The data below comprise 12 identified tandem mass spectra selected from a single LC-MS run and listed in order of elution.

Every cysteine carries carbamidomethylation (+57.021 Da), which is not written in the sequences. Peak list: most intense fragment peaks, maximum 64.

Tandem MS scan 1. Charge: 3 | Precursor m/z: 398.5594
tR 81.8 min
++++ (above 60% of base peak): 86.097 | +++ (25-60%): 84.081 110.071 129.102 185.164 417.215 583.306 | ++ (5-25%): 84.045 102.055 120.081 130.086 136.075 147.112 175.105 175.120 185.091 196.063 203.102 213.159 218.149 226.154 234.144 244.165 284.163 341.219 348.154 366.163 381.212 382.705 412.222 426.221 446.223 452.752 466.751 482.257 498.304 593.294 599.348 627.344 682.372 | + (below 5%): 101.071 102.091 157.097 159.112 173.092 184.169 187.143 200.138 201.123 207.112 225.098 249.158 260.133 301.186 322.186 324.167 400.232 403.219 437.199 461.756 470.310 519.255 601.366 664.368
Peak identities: 147.112 -> y1+ +K; 244.165 -> y2+ +P; 284.163 -> y5++ +HSV; 498.304 -> b4+; 627.344 -> b5+ +E; 382.705 -> b6++ +H; 426.221 -> b7++ +S; 129.102 -> y1-H2O+; 130.086 -> y1-NH3+; 226.154 -> y2-H2O+; 417.215 -> b7-H2O++; 466.751 -> b8-H2O++; 470.310 -> a4+; 599.348 -> a5+; 324.167 -> HSV internal; 84.045 -> imm. E-H2O; 84.081 -> imm. K-NH3; 86.097 -> imm. L/I; 102.055 -> imm. E; 110.071 -> imm. H
Potential peptides:
1. RIEVEHSVPK (confidence 99%)
Precursor mass error: -0.0 ppm
Likely also present: IVTTYAK/2 at m/z 398.23, with 213.159 -> b2+; 218.149 -> y2+; 381.212 -> y3+; 482.257 -> y4+; 583.306 -> y5+; 682.372 -> y6+

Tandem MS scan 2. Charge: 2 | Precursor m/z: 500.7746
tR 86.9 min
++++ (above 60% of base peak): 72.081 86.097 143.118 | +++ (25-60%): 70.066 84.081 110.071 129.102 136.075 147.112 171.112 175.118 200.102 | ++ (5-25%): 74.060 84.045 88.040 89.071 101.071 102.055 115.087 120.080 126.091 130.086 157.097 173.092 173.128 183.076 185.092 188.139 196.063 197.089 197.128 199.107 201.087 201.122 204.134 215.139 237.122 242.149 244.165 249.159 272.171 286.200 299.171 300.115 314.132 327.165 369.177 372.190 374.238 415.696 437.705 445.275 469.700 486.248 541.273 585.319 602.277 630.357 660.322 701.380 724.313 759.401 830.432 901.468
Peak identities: 147.112 -> y1+ +K; 204.134 -> y2+ +G; 374.238 -> y4+ +GI; 445.275 -> y5+ +A; 630.357 -> y7+ +NA; 759.401 -> y8+ +E; 830.432 -> y9+ +A; 901.468 -> y10+ +A; 171.112 -> b2+ +VA; 242.149 -> b3+ +A; 129.102 -> y1-H2O+; 130.086 -> y1-NH3+; 143.118 -> a2+; 200.102 -> AAG internal; 299.171 -> AGIG internal; 72.081 -> imm. V; 84.045 -> imm. E-H2O; 84.081 -> imm. K-NH3; 86.097 -> imm. L/I; 102.055 -> imm. E
Potential peptides:
1. VAAENAAGIGK (confidence 99%)
Precursor mass error: -0.3 ppm

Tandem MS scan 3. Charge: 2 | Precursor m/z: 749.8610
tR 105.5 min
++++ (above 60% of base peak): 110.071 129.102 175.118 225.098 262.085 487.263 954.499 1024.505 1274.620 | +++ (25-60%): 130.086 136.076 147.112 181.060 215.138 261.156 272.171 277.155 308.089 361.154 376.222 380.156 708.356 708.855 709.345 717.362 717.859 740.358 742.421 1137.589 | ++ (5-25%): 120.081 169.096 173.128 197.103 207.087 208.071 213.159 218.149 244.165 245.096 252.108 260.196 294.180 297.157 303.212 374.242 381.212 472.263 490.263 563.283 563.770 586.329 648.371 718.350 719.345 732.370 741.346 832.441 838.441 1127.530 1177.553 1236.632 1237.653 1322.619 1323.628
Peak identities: 175.118 -> y1+ +R; 1274.620 -> y11+; 225.098 -> b2+ +SH; 207.087 -> b2-H2O+; 197.103 -> a2+; 741.346 -> precursor-NH3++; 110.071 -> imm. H
Potential peptides:
1. SHPTEDLSTENLR (confidence 90%)
Precursor mass error: +1.0 ppm

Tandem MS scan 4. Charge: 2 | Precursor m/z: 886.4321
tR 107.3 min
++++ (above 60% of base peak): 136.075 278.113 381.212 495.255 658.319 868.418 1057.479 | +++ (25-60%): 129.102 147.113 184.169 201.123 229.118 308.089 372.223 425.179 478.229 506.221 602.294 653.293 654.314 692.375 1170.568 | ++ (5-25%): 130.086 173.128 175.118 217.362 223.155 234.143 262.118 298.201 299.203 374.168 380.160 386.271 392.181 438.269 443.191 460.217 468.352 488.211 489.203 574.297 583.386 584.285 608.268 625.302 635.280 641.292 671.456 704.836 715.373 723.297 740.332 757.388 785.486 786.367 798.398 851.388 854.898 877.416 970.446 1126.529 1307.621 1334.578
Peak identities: 147.113 -> y1+ +K; 438.269 -> y3+ +YK; 798.398 -> y7+; 970.446 -> y9+ +GD; 1057.479 -> y10+ +S; 1170.568 -> y11+ +I; 1307.621 -> y12+ +H; 654.314 -> y12++; 704.836 -> y13++ +T; 786.367 -> y14++ +Y; 201.123 -> b2+ +SL; 602.294 -> b5+ +YTH; 715.373 -> b6+ +I; 1334.578 -> b13+; 129.102 -> y1-H2O+; 130.086 -> y1-NH3+; 584.285 -> b5-H2O+; 173.128 -> a2+; 574.297 -> a5+; 877.416 -> precursor-H2O++; 136.075 -> imm. Y
Potential peptides:
1. SLYTHISGDTSGDYKK (confidence 99%)
Precursor mass error: +4.1 ppm

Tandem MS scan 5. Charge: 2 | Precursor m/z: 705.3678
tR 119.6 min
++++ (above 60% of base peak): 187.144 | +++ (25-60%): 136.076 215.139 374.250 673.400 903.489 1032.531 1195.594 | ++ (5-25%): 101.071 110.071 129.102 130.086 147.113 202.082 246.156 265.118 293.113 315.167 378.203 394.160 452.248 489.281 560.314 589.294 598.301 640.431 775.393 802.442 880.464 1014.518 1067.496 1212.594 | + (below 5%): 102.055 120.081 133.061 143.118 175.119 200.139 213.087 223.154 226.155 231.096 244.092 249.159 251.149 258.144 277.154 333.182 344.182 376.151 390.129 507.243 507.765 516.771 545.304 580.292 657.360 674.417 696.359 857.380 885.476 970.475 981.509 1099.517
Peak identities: 147.113 -> y1+ +K; 374.250 -> y3+ +AR; 489.281 -> y4+ +D; 560.314 -> y5+ +A; 673.400 -> y6+ +L; 802.442 -> y7+ +E; 903.489 -> y8+ +T; 452.248 -> y8++; 1032.531 -> y9+ +E; 516.771 -> y9++; 1195.594 -> y10+ +Y; 598.301 -> y10++; 215.139 -> b2+ +TL; 378.203 -> b3+ +Y; 507.243 -> b4+ +E; 129.102 -> y1-H2O+; 130.086 -> y1-NH3+; 885.476 -> y8-H2O+; 1014.518 -> y9-H2O+; 507.765 -> y9-H2O++; 589.294 -> y10-H2O++; 187.144 -> a2+; 696.359 -> precursor-H2O++; 213.087 -> ET-H2O internal; 231.096 -> ET internal; 249.159 -> LY-CO internal; 265.118 -> YE-CO internal; 277.154 -> LY internal; 293.113 -> YE internal; 344.182 -> TEL internal; 376.151 -> YET-H2O internal; 394.160 -> YET internal; 102.055 -> imm. E; 136.076 -> imm. Y
Potential peptides:
1. TLYETELADARK (confidence 99%)
Precursor mass error: +0.9 ppm

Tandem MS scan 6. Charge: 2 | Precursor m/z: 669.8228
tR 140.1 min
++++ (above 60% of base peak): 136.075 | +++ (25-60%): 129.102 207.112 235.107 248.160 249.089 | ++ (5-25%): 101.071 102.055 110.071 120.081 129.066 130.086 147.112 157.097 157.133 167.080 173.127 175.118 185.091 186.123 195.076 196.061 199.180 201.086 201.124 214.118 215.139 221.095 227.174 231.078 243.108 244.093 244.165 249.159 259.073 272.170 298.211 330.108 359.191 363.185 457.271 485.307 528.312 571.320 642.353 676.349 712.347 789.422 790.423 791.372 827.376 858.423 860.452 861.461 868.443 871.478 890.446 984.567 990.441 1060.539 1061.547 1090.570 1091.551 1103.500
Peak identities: 147.112 -> y1+ +K; 248.160 -> y2+ +T; 363.185 -> y3+ +D; 676.349 -> y6+ +EAI; 791.372 -> y7+ +D; 890.446 -> y8+ +V; 1090.570 -> y10+ +SL; 249.089 -> b2+ +M[+15.9949]T; 129.102 -> y1-H2O+; 130.086 -> y1-NH3+; 185.091 -> b2-CH4SO+; 231.078 -> b2-H2O+; 221.095 -> a2+; 102.055 -> imm. E
Potential peptides:
1. M[+15.9949]TSLVDEAIDTK (confidence 90%)
Precursor mass error: -5.5 ppm
Likely also present: EM[+15.9949]AEAFAGEIPR/2 at m/z 668.81, with 175.118 -> y1+; 272.170 -> y2+; 571.320 -> y5+; 642.353 -> y6+; 789.422 -> y7+; 1060.539 -> y10+

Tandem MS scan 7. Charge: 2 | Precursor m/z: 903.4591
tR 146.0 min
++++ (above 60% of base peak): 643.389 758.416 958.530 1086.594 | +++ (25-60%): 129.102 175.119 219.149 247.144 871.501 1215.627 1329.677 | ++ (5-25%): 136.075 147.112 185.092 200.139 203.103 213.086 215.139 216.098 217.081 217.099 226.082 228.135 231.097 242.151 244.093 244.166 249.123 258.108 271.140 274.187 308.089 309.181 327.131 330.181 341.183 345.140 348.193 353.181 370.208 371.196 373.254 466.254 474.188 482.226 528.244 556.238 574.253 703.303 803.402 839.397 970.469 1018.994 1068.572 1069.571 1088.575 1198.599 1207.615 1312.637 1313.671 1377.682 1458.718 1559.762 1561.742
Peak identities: 175.119 -> y1+ +R; 274.187 -> y2+ +V; 373.254 -> y3+ +V; 643.389 -> y6+ +GNV; 758.416 -> y7+ +D; 871.501 -> y8+ +L; 958.530 -> y9+ +S; 1086.594 -> y10+ +Q; 1215.627 -> y11+ +E; 1329.677 -> y12+ +N; 1458.718 -> y13+ +E; 1559.762 -> y14+ +T; 247.144 -> b2+ +VF; 348.193 -> b3+ +T; 1068.572 -> y10-H2O+; 1069.571 -> y10-NH3+; 1198.599 -> y11-NH3+; 1312.637 -> y12-NH3+; 330.181 -> b3-H2O+; 574.253 -> b5-NH3+; 219.149 -> a2+; 203.103 -> TE-CO internal; 213.086 -> TE-H2O internal; 216.098 -> QS internal; 226.082 -> EN-H2O internal; 231.097 -> TE internal; 244.093 -> EN internal; 249.123 -> FT internal; 258.108 -> EQ internal; 271.140 -> GNV internal; 327.131 -> TEN-H2O internal; 345.140 -> TEN internal; 370.208 -> GNVV internal
Potential peptides:
1. VFTENEQSLDGNVVVR (confidence 99%)
Precursor mass error: +4.5 ppm

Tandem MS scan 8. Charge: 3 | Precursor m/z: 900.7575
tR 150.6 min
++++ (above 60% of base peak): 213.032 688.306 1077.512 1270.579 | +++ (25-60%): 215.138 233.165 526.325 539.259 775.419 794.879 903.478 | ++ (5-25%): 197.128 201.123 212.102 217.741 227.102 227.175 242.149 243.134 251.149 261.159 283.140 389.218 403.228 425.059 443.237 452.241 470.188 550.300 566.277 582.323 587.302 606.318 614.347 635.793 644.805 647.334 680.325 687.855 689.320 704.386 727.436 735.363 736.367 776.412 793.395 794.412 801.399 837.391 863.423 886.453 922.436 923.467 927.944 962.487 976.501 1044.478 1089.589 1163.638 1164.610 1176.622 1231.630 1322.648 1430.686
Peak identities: 688.306 -> y6+; 801.399 -> y7+ +L; 1044.478 -> y9+ +DQ; 1270.579 -> y11+ +PE; 635.793 -> y11++; 251.149 -> b2+ +HL; 587.302 -> b5+ +QHA; 962.487 -> b8+ +DFL; 1077.512 -> b9+ +D; 539.259 -> b9++; 644.805 -> b11++ +PN; 680.325 -> b12++ +A; 1430.686 -> b13+ +A; 283.140 -> PNA internal; 470.188 -> PEDQ internal
Potential peptides:
1. HLQHADFLDPNAAPEDQLPAEEDK (confidence 90%)
Precursor mass error: +1.6 ppm

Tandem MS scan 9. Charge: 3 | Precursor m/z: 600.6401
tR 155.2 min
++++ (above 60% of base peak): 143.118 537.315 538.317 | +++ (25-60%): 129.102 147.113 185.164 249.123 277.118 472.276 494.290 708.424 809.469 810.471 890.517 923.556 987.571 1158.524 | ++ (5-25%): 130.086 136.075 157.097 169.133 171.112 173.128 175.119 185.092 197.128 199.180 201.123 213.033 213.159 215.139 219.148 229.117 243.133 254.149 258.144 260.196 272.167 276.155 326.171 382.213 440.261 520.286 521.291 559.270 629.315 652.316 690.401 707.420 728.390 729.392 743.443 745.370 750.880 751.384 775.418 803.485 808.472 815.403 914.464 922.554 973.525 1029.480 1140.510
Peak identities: 147.113 -> y1+ +K; 276.155 -> y2+ +E; 472.276 -> y4+ +PV; 745.370 -> y7+ +ASD; 750.880 -> y13++; 815.403 -> y14++ +E; 171.112 -> b2+ +AV; 129.102 -> y1-H2O+; 130.086 -> y1-NH3+; 258.144 -> y2-H2O+; 143.118 -> a2+
Potential peptides:
1. AVEDELREIASDPVEK (confidence 90%)
Precursor mass error: +2.0 ppm
Likely also present: VLPSITTEVLK/2 at m/z 600.37, with 213.159 -> b2+; 260.196 -> y2+; 690.401 -> y6+; 803.485 -> y7+; 890.517 -> y8+; 987.571 -> y9+

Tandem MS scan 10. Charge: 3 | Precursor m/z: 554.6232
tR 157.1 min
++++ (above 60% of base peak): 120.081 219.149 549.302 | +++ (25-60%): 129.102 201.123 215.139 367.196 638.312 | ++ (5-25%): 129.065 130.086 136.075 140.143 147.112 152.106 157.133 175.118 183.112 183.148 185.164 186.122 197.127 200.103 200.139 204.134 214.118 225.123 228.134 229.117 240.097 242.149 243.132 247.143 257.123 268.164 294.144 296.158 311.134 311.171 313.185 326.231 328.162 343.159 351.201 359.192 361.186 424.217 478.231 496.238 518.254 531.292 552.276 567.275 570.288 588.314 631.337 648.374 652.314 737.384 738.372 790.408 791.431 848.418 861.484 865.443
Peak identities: 147.112 -> y1+ +K; 204.134 -> y2+ +G; 367.196 -> y3+ +Y; 496.238 -> y4+ +E; 567.275 -> y5+ +A; 638.312 -> y6+ +A; 737.384 -> y7+ +V; 865.443 -> y8+ +Q; 243.132 -> b2+ +EL; 570.288 -> b5+ +AQQ; 129.102 -> y1-H2O+; 130.086 -> y1-NH3+; 186.122 -> y2-H2O+; 478.231 -> y4-H2O+; 848.418 -> y8-NH3+; 225.123 -> b2-H2O+; 296.158 -> b3-H2O+; 424.217 -> b4-H2O+; 552.276 -> b5-H2O+; 215.139 -> a2+; 242.149 -> VAA internal; 313.185 -> LAQ internal; 328.162 -> AQQ internal; 136.075 -> imm. Y
Potential peptides:
1. ELAQQVQQVAAEYGK (confidence 99%)
Precursor mass error: +3.4 ppm
Likely also present: FVNVVPTFGK/2 at m/z 554.31, with 247.143 -> b2+; 351.201 -> y3+; 361.186 -> b3+; 549.302 -> y5+; 648.374 -> y6+; 861.484 -> y8+

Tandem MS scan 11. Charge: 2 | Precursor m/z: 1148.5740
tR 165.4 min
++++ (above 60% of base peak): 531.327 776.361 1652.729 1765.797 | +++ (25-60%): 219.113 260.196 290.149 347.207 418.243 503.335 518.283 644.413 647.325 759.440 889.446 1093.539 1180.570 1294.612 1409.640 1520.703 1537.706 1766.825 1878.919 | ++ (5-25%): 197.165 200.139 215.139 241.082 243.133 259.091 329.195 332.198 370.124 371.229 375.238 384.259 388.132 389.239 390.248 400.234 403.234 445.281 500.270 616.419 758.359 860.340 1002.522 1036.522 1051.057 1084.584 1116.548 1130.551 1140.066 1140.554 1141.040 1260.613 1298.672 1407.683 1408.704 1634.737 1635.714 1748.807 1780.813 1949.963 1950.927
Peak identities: 260.196 -> y2+ +LK; 389.239 -> y3+ +E; 518.283 -> y4+ +E; 647.325 -> y5+ +E; 776.361 -> y6+ +E; 889.446 -> y7+ +I; 1036.522 -> y8+ +F; 1093.539 -> y9+ +G; 1180.570 -> y10+ +S; 1294.612 -> y11+ +N; 1409.640 -> y12+ +D; 1537.706 -> y13+ +Q; 1652.729 -> y14+ +D; 1765.797 -> y15+ +I; 1878.919 -> y16+ +I; 200.139 -> b2+ +KA; 347.207 -> b3+ +F; 418.243 -> b4+ +A; 531.327 -> b5+ +I; 644.413 -> b6+ +I; 759.440 -> b7+ +D; 1002.522 -> b9+ +QD; 1116.548 -> b10+ +N; 1260.613 -> b12+ +SG; 1407.683 -> b13+ +F; 371.229 -> y3-H2O+; 500.270 -> y4-H2O+; 758.359 -> y6-H2O+; 1634.737 -> y14-H2O+; 1635.714 -> y14-NH3+; 1748.807 -> y15-NH3+; 329.195 -> b3-H2O+; 400.234 -> b4-H2O+; 390.248 -> a4+; 503.335 -> a5+; 616.419 -> a6+; 1140.066 -> precursor-NH3++; 215.139 -> IE-CO internal; 219.113 -> AF internal; 241.082 -> EE-H2O internal; 243.133 -> IE internal; 259.091 -> EE internal; 290.149 -> AFA internal; 332.198 -> FAI internal; 370.124 -> EEE-H2O internal; 388.132 -> EEE internal; 403.234 -> AFAI internal; 445.281 -> FAII internal
Potential peptides:
1. KAFAIIDQDNSGFIEEEELK (confidence 99%)
Precursor mass error: +2.8 ppm

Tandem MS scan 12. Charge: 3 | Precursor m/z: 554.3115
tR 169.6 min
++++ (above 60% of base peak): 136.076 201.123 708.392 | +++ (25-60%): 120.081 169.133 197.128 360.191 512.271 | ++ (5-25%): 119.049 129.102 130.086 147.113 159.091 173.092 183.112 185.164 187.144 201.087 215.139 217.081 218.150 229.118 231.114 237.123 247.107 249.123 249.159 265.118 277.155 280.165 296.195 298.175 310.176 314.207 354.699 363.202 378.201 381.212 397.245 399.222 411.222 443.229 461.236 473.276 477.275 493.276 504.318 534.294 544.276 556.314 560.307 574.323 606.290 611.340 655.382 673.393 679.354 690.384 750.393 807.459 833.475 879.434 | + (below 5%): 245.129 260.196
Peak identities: 147.113 -> y1+ +K; 310.176 -> y2+ +Y; 411.222 -> y3+ +T; 512.271 -> y4+ +T; 611.340 -> y5+ +V; 708.392 -> y6+ +P; 354.699 -> y6++; 807.459 -> y7+ +V; 277.155 -> b2+ +LY; 378.201 -> b3+ +T; 129.102 -> y1-H2O+; 130.086 -> y1-NH3+; 690.384 -> y6-H2O+; 360.191 -> b3-H2O+; 473.276 -> b4-H2O+; 673.393 -> b6-H2O+; 249.159 -> a2+; 169.133 -> VP-CO internal; 183.112 -> VT-H2O internal; 187.144 -> TL-CO internal; 197.128 -> VP internal; 201.123 -> VT internal; 215.139 -> TL internal; 237.123 -> YT-CO internal; 247.107 -> YT-H2O internal; 265.118 -> YT internal; 280.165 -> PVT-H2O internal; 296.195 -> VPV internal; 298.175 -> PVT internal; 314.207 -> TLV internal; 397.245 -> VPVT internal; 399.222 -> PVTT internal; 461.236 -> TYVP internal; 136.076 -> imm. Y
Potential peptides:
1. LYTLVTYVPVTTYK (confidence 99%)
Precursor mass error: +0.2 ppm
Likely also present: DLEAWFQAK/2 at m/z 554.28, with 218.150 -> y2+; 229.118 -> b2+; 493.276 -> y4+; 679.354 -> y5+; 750.393 -> y6+; 879.434 -> y7+

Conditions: Material from Danio rerio was analysed. Proteomics of whole brain homogenates from zebrafish larvae carrying the gabra1 sa43718 nonsense allele compared with wildtype siblings. Pools of nine brains per genotype with two biological replicates were analysed to find proteins with abnormal expression after loss of gabra1 function. TCA precipitation, PreOmics iST tryptic digestion, C18 nanoLC (180 min gradient), Q Exactive Plus DDA top10 positive mode, label-free spectral counts. Experimental condition: material: whole brain homogenate. Digested with trypsin.